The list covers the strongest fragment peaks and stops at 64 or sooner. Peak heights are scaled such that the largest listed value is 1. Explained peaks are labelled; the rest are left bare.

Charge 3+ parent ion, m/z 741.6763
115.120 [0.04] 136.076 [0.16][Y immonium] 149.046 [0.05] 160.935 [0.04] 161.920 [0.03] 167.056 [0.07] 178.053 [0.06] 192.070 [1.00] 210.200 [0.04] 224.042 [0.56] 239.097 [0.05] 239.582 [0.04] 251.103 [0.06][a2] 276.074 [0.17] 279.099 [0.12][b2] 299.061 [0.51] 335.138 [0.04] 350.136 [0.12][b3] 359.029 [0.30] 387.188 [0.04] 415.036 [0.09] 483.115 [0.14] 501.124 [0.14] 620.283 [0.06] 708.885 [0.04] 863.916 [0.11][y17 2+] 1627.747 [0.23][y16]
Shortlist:
#1 YDAFVMVDDAHASGVLGENGR	60%

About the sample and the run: The sample was taken from Bacillus subtilis subsp. subtilis str. 168. The protease used was trypsin. For these measurements the instrument was Q Exactive.